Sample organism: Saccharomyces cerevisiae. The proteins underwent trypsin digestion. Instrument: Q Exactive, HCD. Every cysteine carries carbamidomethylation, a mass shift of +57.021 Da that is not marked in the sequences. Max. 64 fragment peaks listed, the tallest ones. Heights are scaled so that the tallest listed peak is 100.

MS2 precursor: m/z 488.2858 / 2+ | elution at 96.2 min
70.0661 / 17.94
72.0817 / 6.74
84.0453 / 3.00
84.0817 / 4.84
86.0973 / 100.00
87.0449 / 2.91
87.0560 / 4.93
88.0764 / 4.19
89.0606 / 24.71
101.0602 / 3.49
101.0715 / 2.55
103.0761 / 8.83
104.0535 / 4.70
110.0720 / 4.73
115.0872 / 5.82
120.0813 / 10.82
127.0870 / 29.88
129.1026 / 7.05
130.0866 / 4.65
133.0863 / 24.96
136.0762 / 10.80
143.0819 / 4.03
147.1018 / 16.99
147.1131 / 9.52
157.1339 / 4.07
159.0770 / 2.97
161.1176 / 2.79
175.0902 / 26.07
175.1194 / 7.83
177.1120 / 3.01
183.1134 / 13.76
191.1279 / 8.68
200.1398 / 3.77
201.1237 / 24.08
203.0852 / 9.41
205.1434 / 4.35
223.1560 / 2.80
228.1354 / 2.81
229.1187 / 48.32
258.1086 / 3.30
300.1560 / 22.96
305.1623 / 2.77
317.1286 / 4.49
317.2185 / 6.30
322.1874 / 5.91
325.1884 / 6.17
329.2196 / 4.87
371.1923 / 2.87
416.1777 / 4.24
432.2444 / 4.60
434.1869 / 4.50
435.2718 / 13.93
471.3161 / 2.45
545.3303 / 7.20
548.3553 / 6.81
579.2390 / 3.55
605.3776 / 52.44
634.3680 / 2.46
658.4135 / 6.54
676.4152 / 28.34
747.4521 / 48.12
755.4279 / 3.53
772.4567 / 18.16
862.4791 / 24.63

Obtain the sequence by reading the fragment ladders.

The precursor has m/z 488.2858 and charge 2+, which gives a neutral mass of 974.557 Da.

The y ladder begins at 19.018 (water plus a proton) and is read from the C-terminus:
y1 175.1194: +156.1016 = R
y2 322.1874: +147.0680 = F
y3 435.2718: +113.0844 = L/I
y4 548.3553: +113.0835 = L/I
y5 605.3776: +57.0223 = G
y6 676.4152: +71.0376 = A
y7 747.4521: +71.0369 = A
y8 862.4791: +115.0270 = D
From the end of the y ladder to the whole peptide (MH+): 113.09 = L/I

For the b series, read from the N-terminus and start from a proton (1.007):
b2 229.1187: +228.1114 = possibly D + L/I, or E + V, or M + P
b3 300.1560: +71.0373 = A
b4 371.1923: +71.0363 = A

Match = LDAAGILFR, mass (calc.) = 974.555 Da. Note that the steps do not separate L from I.

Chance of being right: 99%
Matched peaks: 175.12 y1, 322.19 y2, 435.27 y3, 548.36 y4, 605.38 y5, 676.42 y6, 747.45 y7, 862.48 y8, 229.12 b2, 300.16 b3, 371.19 b4, 305.16 y2-NH3, 201.12 a2, 115.09 int(AA-CO), 143.08 int(AA), 258.11 int(DAA), 86.10 imm. L/I, 120.08 imm. F